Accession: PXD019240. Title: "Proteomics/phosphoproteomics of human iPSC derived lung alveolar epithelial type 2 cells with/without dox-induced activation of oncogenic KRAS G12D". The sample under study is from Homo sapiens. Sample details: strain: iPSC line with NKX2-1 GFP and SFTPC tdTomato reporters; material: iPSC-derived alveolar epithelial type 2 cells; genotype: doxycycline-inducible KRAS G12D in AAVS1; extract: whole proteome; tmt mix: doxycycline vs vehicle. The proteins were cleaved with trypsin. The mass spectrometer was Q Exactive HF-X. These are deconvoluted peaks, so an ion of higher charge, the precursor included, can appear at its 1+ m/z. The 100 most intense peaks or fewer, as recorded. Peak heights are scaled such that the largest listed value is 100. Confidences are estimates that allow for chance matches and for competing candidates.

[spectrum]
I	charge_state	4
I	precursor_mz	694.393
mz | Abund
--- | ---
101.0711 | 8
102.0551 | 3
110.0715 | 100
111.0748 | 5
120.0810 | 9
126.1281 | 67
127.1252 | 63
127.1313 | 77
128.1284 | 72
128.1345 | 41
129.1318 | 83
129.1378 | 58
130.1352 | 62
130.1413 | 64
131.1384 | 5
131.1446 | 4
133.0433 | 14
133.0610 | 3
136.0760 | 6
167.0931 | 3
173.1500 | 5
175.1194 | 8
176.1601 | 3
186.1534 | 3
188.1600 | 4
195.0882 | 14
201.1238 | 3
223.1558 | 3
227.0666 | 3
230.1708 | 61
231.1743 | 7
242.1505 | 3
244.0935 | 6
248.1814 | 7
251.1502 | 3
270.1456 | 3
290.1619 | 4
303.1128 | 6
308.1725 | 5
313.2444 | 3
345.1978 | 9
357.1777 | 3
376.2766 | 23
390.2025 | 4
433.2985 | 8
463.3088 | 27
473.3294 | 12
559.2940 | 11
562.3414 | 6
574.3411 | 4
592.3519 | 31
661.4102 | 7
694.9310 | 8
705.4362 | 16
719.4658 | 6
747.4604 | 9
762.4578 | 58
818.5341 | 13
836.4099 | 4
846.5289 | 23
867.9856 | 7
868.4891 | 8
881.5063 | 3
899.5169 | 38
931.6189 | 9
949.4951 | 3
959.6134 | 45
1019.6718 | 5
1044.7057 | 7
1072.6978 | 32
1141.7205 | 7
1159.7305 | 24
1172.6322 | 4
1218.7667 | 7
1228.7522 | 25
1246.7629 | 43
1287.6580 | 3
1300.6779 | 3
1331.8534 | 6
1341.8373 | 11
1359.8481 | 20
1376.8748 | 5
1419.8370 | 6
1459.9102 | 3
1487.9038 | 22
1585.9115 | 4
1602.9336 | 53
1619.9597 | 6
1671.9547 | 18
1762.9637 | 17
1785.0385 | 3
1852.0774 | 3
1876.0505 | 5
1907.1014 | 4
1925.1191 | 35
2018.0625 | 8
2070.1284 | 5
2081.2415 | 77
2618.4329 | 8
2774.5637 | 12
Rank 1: (+229.16)-C(+57.02)K(+229.16)VLISSLQDC(+57.02)LHGIESK(+229.16)
Estimated probability: 99%
PTMs: a TMT 6/10/11-plex tag on the N-terminus, carbamidomethylation on C1, a TMT 6/10/11-plex tag on K2, carbamidomethylation on C11 and a TMT 6/10/11-plex tag on K18 | Molecular formula: C112[13C]12H211N28[15N]3O35S2 | Theoretical neutral mass: 2773.5439 Da | Intensity explained: 81% | Taxon: Homo sapiens | Residues the ladder does not order: none
Identified fragments:
| m/z | ion |
|---|---|
| 101.0711 | Q immonium |
| 102.0551 | E immonium |
| 110.0715 | H immonium |
| 111.0748 | H immonium iso1 |
| 126.1281 | tag reporter |
| 127.1252 | tag reporter |
| 127.1313 | tag reporter |
| 128.1284 | tag reporter |
| 128.1345 | tag reporter |
| 129.1318 | tag reporter |
| 129.1378 | tag reporter |
| 130.1352 | tag reporter |
| 130.1413 | tag reporter |
| 131.1384 | tag reporter |
| 131.1446 | tag reporter |
| 133.0433 | C(cam) immonium |
| 167.0931 | int HG-CO |
| 195.0882 | int HG |
| 201.1238 | int IS |
| 223.1558 | y2-H2O(2+) |
| 230.1708 | whole tag |
| 231.1743 | whole tag iso1 |
| 242.1505 | int LQ |
| 244.0935 | int QD |
| 251.1502 | int LH |
| 308.1725 | int LHG |
| 357.1777 | int LQD |
| 376.2766 | y1 |
| 390.2025 | b1 |
| 463.3088 | y2 |
| 574.3411 | y3-H2O |
| 592.3519 | y3 |
| 705.4362 | y4 |
| 719.4658 | a2 |
| 747.4604 | b2 |
| 762.4578 | y5 |
| 818.5341 | a3 |
| 846.5289 | b3 |
| 881.5063 | y6-H2O |
| 899.5169 | y6 |
| 931.6189 | a4 |
| 959.6134 | b4 |
| 1044.7057 | a5 |
| 1072.6978 | b5 |
| 1141.7205 | b6-H2O |
| 1159.7305 | b6 |
| 1172.6322 | y8 |
| 1218.7667 | a7 |
| 1228.7522 | b7-H2O |
| 1246.7629 | b7 |
| 1287.6580 | y9 |
| 1331.8534 | a8 |
| 1341.8373 | b8-H2O |
| 1359.8481 | b8 |
| 1459.9102 | a9 |
| 1487.9038 | b9 |
| 1585.9115 | b10-NH3 |
| 1602.9336 | b10 |
| 1762.9637 | b11 |
| 1876.0505 | b12 |
| 2070.1284 | b14 |
| 2774.5637 | p |